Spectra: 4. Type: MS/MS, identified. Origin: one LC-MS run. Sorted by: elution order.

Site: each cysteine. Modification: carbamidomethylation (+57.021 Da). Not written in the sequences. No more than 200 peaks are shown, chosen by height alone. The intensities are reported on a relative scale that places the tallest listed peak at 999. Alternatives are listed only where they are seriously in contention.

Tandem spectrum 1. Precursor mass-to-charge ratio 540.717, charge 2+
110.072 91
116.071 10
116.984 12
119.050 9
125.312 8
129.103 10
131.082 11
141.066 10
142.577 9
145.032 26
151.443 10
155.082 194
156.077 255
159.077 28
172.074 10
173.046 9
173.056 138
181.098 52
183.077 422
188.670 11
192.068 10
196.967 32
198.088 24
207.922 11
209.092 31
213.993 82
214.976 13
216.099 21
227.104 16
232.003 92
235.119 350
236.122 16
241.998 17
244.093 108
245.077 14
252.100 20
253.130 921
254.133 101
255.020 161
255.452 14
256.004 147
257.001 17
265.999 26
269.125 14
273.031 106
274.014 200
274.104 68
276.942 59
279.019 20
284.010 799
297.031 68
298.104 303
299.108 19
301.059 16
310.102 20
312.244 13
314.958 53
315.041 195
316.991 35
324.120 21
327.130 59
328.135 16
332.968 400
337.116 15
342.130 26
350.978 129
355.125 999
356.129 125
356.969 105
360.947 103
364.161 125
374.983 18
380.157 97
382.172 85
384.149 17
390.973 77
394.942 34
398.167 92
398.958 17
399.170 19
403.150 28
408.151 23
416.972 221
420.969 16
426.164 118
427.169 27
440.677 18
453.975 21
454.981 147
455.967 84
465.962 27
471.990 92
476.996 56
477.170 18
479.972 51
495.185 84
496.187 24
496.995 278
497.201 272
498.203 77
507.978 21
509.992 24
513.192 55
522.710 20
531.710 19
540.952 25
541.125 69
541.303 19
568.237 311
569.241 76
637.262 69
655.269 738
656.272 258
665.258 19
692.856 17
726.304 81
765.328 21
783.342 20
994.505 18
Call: [Gln->pyro-Glu]-QADGASADEPH 0.99
Observed mass: 1079.419 Da
Interpreted peaks: b4 at 355.125; y2 at 253.130; y6 at 655.269; b2 at 183.077; y2-H2O at 235.119; y5 at 568.237; b3 at 298.104; y4 at 497.201; y6 13C at 656.272; y1 at 156.077; a2 at 155.082; int DG at 173.056; y3-H2O at 364.161; b4 13C at 356.129; b5 at 426.164; int ADG at 244.093; y2 13C at 254.133; a5 at 398.167; immonium H at 110.072; y3 at 382.172; b6-H2O at 495.185; y7 at 726.304; y4 13C at 498.203; y5 13C at 569.241; y6-H2O at 637.262; int SAD at 274.104; a4 at 327.130; b6 at 513.192; int EP-H2O at 209.092; int AS at 159.077; int SADE at 403.150; b5 13C at 427.169; int DEP at 342.130; int GAS-H2O at 198.088; b6-H2O 13C at 496.187; b5-H2O at 408.151; int DEP-H2O at 324.120; int GAS at 216.099; b3 13C at 299.108; p-H2O++ at 531.710; a5 13C at 399.170; y9-H2O++ at 440.677; y2-H2O 13C at 236.122; a4 13C at 328.135; int EP at 227.104; b4-H2O at 337.116; int DE at 245.077; int AS-CO at 131.082; int AS-H2O at 141.066

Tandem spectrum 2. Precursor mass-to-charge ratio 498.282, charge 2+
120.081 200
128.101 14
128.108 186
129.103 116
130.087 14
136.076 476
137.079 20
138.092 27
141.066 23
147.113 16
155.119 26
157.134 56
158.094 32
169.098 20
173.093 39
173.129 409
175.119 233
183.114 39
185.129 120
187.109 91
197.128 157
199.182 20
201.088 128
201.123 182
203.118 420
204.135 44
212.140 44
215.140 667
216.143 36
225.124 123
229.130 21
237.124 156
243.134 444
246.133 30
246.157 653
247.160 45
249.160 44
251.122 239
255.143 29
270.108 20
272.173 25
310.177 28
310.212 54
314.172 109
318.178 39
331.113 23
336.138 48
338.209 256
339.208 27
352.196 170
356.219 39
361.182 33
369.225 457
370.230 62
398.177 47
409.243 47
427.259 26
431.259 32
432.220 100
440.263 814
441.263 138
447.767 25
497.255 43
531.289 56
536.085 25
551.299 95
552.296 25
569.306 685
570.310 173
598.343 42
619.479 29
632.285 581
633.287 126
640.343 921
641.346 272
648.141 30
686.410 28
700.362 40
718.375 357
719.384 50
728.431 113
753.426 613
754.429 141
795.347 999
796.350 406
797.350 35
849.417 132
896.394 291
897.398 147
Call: ELLAEAPPR 0.99
Observed mass: 994.549 Da
Interpreted peaks: y6 at 640.343; y4 at 440.263; y5 at 569.306; a2 at 215.140; y7 at 753.426; y3 at 369.225; b2 at 243.134; y6 13C at 641.346; b3-H2O at 338.209; y1 at 175.119; y5 13C at 570.310; y3-NH3 at 352.196; y7 13C at 754.429; y4 13C at 441.263; int AE at 201.088; b2-H2O at 225.124; int LA at 185.129; int LAE at 314.172; y5-H2O at 551.299; y3 13C at 370.230; int LA-CO at 157.134; b4-H2O at 409.243; b3 at 356.219; int AE-CO at 173.093; a2 13C at 216.143; y1-NH3 at 158.094; y2-NH3 at 255.143; b3-H2O 13C at 339.208; b4 at 427.259; y2 at 272.173; int AP at 169.098

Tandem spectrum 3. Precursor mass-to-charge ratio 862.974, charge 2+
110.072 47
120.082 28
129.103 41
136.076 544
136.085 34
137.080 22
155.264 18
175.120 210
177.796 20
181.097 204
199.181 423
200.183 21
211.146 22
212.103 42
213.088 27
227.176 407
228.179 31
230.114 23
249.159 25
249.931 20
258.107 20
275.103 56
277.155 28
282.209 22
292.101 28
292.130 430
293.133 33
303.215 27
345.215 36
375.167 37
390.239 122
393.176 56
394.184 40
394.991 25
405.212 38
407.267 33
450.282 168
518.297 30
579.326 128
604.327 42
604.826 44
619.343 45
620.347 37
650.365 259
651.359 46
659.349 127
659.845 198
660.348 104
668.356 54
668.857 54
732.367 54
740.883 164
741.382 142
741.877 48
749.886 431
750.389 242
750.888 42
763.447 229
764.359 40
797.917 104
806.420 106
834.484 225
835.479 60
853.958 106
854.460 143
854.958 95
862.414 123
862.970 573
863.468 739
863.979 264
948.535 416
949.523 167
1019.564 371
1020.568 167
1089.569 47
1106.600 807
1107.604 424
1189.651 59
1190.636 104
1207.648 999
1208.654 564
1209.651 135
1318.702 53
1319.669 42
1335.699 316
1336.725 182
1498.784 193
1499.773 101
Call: LLYQTSANALAEFKR 0.99
Observed mass: 1723.933 Da
Interpreted peaks: y11 at 1207.648; y10 at 1106.600; p++ 13C at 863.468; p++ at 862.970; y11 13C at 1208.654; immonium Y at 136.076; y13++ at 749.886; int YQ at 292.130; y10 13C at 1107.604; a2 at 199.181; y8 at 948.535; b2 at 227.176; y9 at 1019.564; y12 at 1335.699; y5 at 650.365; y13++ 13C at 750.389; y6 at 763.447; y7 at 834.484; y1 at 175.120; y12-NH3++ at 659.845; y13 at 1498.784; y3 at 450.282; y9 13C at 1020.568; y13-H2O++ at 740.883; p-NH3++ at 854.460; y13-H2O++ 13C at 741.382; y11 13C2 at 1209.651; y4 at 579.326; y12-H2O++ at 659.349; b3 at 390.239; y14++ at 806.420; p-H2O++ at 853.958; y12-NH3++ 13C at 660.348; y14-NH3++ at 797.917; p-NH3++ 13C at 854.958; int YQT at 393.176; y12++ 13C at 668.857; y12++ at 668.356; y13-H2O++ 13C2 at 741.877; y10-NH3 at 1089.569; b5 at 619.343; y11++ 13C at 604.826; int QT-H2O at 212.103; y13++ 13C2 at 750.888; y11++ at 604.327; int LYQ at 405.212; b5 13C at 620.347; int YQT-H2O at 375.167; int YQ 13C at 293.133; b2 13C at 228.179; b4 at 518.297; immonium F at 120.082; int LY at 277.155; y2 at 303.215; int LY-CO at 249.159; int QT at 230.114; immonium Y 13C at 137.080; a2 13C at 200.183

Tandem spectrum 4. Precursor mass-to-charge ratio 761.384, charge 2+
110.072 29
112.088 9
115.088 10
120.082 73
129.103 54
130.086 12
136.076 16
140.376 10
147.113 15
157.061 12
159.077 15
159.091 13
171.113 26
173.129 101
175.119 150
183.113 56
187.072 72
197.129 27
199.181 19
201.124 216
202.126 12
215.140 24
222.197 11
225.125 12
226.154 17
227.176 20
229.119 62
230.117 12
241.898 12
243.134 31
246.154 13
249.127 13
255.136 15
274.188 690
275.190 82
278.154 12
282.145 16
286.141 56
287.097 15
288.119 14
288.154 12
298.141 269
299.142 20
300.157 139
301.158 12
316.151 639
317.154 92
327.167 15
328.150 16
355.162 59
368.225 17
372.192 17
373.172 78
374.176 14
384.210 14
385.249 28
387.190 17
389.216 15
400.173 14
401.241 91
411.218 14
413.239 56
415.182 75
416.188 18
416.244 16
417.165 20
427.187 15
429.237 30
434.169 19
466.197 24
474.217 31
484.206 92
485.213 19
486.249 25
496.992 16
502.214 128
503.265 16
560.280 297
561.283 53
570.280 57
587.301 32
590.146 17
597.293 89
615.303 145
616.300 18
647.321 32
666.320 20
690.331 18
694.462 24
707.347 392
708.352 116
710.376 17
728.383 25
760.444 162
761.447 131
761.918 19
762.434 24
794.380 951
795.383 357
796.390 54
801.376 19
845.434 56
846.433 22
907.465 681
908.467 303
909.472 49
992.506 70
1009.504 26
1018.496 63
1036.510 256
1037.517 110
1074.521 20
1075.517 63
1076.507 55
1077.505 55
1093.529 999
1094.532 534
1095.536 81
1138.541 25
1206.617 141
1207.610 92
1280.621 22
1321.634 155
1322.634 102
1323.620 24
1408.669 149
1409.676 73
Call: ISDLGELSFGNDVR 0.99
Observed mass: 1520.753 Da
Interpreted peaks: y10 at 1093.529; y7 at 794.380; y2 at 274.188; y8 at 907.465; b3 at 316.151; y10 13C at 1094.532; y6 at 707.347; y7 13C at 795.383; y8 13C at 908.467; y5 at 560.280; b3-H2O at 298.141; y9 at 1036.510; b2 at 201.124; y12 at 1321.634; y1 at 175.119; y13 at 1408.669; b6 at 615.303; y11 at 1206.617; int LGE at 300.157; y6 13C at 708.352; y9 13C at 1037.517; y12 13C at 1322.634; a2 at 173.129; b3 13C at 317.154; y11 13C at 1207.610; a4 at 401.241; b6-H2O at 597.293; y2 13C at 275.190; y10 13C2 at 1095.536; int SDLG at 373.172; int DLGE at 415.182; immonium F at 120.082; y13 13C at 1409.676; int GE at 187.072; y9-H2O at 1018.496; y10-H2O at 1075.517; int DL at 229.119; b2-H2O at 183.113; int DLG at 286.141; int LGEL at 413.239; y10-NH3 at 1076.507; y10-NH3 13C at 1077.505; y7 13C2 at 796.390; y5 13C at 561.283; y8 13C2 at 909.472; a6 at 587.301; int EL at 243.134; b4 at 429.237; int LG at 171.113; b7 at 728.383; int EL-CO at 215.140; b3-H2O 13C at 299.142; int FGND at 434.169; int DLGE 13C at 416.188; b7-H2O at 710.376; y3-NH3 at 372.192; int GELS at 387.190; int LGE-H2O at 282.145; int GE-CO at 159.077; y3 at 389.216; int GND at 287.097; int SDLG 13C at 374.176; b2 13C at 202.126; a3 at 288.154; int EL-H2O at 225.125; int LGE 13C at 301.158; immonium R-NH3 at 112.088

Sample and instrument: Species of origin: Homo sapiens. Frag. method: HCD.